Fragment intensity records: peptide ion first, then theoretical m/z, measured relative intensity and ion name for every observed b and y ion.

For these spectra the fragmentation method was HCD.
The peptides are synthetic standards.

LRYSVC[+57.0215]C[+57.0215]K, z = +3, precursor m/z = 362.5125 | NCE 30
147.1128 16 y1
234.0907 6 y3^2
260.6476 4 b4^2
270.1924 31 b2
283.6249 1 y4^2
307.1435 43 y2
433.2558 15 b3
467.1741 100 y3
486.7231 12 y7^2
520.2878 85 b4
566.2425 11 y4
619.3562 6 b5
653.2745 3 y5

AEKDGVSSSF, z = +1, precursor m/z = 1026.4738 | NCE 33
329.1819 16 b3
444.2089 65 b4
501.2303 37 b5
600.2988 100 b6
687.3308 54 b7
774.3629 24 b8
826.3941 55 y8
861.3948 18 b9

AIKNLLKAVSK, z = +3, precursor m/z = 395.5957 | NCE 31
147.1128 38 y1
185.1284 16 b2
234.1448 47 y2
266.6763 6 y5^2
270.6788 1 b5^2
313.2234 13 b3
323.2183 3 y6^2
333.2133 17 y3
379.7604 2 y7^2
404.2504 46 y4
426.7869 6 b8^2
427.2664 15 b4
436.7818 20 y8^2
476.3211 1 b9^2
500.8293 100 y9^2
519.8372 1 b10^2
532.3453 41 y5
540.3504 32 b5
557.3713 13 y10^2
645.4294 16 y6
653.4344 7 b6
758.5134 11 y7
781.5294 1 b7
852.5665 1 b8
872.5564 21 y8

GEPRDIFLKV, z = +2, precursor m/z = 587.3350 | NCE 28
118.0863 5 y1
187.0713 4 b2
246.1812 37 y2
359.2653 3 y3
408.2060 4 b7^2
494.3029 19 y8^2
528.7955 3 b9^2
555.2521 6 b5
668.3362 8 b6
815.4046 41 b7
928.4887 100 b8
987.5986 3 y8
1056.5836 4 b9

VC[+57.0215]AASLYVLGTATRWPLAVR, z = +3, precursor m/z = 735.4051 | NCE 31
175.1190 8 y1
260.1064 26 b2
331.1435 15 b3
402.1806 4 b4
555.3613 2 y5
585.8408 1 y10^2
614.3515 9 y11^2
670.8935 8 y12^2
720.4277 13 y13^2
741.4406 2 y6
801.9594 36 y14^2
858.5014 18 y15^2
902.0174 45 y16^2
937.5359 47 y17^2
973.0545 100 y18^2
1053.0698 12 y19^2

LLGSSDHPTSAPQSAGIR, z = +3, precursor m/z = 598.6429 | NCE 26
227.1754 12 b2
364.7061 9 y7^2
503.2936 3 y5
542.7909 1 y11^2
611.3204 2 y12^2
631.3522 1 y6
712.3499 2 y14^2
728.4050 6 y7
755.8658 4 y15^2
784.3766 100 y16^2
840.9186 18 y17^2
1066.5164 3 b11
1084.5746 5 y11